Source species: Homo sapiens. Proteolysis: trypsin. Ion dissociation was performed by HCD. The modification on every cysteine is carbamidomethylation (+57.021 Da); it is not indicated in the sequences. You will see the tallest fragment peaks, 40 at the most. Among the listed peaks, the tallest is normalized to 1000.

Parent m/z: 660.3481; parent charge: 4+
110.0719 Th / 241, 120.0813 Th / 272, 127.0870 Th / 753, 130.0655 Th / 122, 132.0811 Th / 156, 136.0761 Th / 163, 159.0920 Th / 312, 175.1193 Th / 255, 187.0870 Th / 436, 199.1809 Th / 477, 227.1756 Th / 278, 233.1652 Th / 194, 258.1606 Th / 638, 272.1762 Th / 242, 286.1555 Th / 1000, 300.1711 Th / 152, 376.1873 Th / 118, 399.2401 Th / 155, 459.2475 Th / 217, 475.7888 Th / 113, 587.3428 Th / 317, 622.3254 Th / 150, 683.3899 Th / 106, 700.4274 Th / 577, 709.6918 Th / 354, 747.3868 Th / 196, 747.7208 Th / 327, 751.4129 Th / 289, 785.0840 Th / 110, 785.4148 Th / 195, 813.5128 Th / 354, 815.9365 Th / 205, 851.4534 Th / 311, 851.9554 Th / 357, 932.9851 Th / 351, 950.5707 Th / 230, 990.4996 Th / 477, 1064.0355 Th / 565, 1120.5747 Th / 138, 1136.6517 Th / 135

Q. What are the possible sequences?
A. VWLLFDYAEHDLWHIIKFHR
How sure: near certain, 99%

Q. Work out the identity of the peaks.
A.
- imm. H, 110.0719
- imm. F, 120.0813
- imm. Y, 136.0761
- imm. W, 159.0920
- y1, 175.1193
- internal LL-CO, 199.1809
- internal LL, 227.1756
- a2, 258.1606
- internal WL-CO, 272.1762
- b2, 286.1555
- internal WL, 300.1711
- internal LFD, 376.1873
- b3, 399.2401
- y3, 459.2475
- y7^2, 475.7888
- y4, 587.3428
- y14^3, 622.3254
- y5, 700.4274
- y16^3, 709.6918
- y17^3, 747.3868
- y17^3 iso1, 747.7208
- y11^2, 751.4129
- y18^3, 785.0840
- y18^3 iso1, 785.4148
- y6, 813.5128
- y12^2, 815.9365
- y13^2, 851.4534
- y13^2 iso1, 851.9554
- y14^2, 932.9851
- y7, 950.5707
- y15^2, 990.4996
- y16^2, 1064.0355
- y17^2, 1120.5747
- y8, 1136.6517